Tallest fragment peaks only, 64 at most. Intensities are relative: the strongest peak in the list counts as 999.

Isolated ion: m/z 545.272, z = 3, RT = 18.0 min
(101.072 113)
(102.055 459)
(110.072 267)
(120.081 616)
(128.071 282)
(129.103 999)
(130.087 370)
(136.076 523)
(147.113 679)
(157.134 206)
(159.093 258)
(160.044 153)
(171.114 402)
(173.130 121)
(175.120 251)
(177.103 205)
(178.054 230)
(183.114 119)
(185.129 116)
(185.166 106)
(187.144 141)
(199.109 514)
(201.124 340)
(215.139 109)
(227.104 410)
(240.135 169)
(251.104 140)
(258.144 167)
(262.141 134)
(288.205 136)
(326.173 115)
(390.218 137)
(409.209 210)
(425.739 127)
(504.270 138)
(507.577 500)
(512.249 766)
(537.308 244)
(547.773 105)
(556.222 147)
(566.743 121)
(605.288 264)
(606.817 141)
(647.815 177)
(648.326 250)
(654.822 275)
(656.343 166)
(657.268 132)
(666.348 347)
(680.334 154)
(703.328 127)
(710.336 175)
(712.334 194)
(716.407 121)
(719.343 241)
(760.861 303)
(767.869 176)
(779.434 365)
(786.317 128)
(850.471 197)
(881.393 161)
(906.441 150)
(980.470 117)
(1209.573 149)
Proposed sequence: IPEGEKVDFDDIQ[Deamidated]K, probability 0.95
Chemical formula: C72H112N16O27; Monoisotopic mass: 1632.7883 Da; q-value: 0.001; Protein match: Troponin T, fast skeletal muscle (Tnnt3, Q9QZ47); Residues: 62-75; Neutral mass: 1632.794 Da
Fragment matches:
102.055  imm(E)
120.081  imm(F)
129.103  y1-H2O
130.087  y1-NH3
147.113  y1
258.144  y2-H2O
504.270  y4
507.577  y13+++
647.815  y11++
703.328  y12-H2O++
712.334  y12++
760.861  y13++
881.393  y7
980.470  y8

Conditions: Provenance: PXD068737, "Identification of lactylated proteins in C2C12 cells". Organism: Mus musculus. Digestion enzyme: trypsin. For these measurements the instrument was Orbitrap Exploris 480 and fragmentation was done by HCD.